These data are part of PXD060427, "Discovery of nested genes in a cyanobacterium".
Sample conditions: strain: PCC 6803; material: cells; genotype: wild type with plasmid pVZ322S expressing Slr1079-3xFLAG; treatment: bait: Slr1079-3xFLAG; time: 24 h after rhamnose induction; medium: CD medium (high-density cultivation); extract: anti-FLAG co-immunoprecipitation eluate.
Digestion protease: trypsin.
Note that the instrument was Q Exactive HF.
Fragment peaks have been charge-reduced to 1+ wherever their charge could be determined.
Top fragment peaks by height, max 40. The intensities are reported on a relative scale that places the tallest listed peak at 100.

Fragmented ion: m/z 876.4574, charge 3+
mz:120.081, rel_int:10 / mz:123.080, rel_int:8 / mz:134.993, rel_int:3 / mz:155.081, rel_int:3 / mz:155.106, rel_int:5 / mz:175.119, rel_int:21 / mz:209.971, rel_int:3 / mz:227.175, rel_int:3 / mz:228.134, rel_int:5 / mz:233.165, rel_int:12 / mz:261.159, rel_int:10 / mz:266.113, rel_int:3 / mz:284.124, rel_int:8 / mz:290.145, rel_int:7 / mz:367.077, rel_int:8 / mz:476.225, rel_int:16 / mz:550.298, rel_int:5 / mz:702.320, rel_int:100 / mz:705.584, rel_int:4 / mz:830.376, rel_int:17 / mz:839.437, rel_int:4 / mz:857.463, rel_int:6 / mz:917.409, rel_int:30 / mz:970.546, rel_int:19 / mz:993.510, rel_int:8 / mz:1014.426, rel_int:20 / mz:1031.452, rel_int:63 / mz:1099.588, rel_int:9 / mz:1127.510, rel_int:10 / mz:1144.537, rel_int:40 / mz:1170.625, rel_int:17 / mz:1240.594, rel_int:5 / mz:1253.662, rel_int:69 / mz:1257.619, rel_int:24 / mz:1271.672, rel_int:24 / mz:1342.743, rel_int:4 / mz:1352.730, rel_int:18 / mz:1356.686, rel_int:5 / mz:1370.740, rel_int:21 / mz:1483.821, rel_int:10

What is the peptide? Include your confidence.
FINGRPTAIEATVILNSQPEWDR [confident, 99%]

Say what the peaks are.
120.081 = imm. F, 175.119 = y1, 227.175 = IL internal, 228.134 = IN internal, 233.165 = a2, 261.159 = b2, 290.145 = y2, 476.225 = y3, 550.298 = b10 2+, 702.320 = y5, 830.376 = y6, 857.463 = b8, 917.409 = y7, 970.546 = b9, 1014.426 = y8-NH3, 1031.452 = y8, 1099.588 = b10, 1127.510 = y9-NH3, 1144.537 = y9, 1170.625 = b11, 1240.594 = y10-NH3, 1253.662 = b12-H2O, 1257.619 = y10, 1271.672 = b12, 1342.743 = a13, 1352.730 = b13-H2O, 1356.686 = y11, 1370.740 = b13, 1483.821 = b14

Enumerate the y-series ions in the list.
y1, y2, y3, y5, y6, y7, y8, y9, y10 and y11.

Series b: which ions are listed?
b2, b8, b9, b10, b11, b12, b13 and b14.

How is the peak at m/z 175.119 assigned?
The ion y1 accounts for m/z 175.119: the last residue (R), charge 1+.

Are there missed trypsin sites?
None were missed.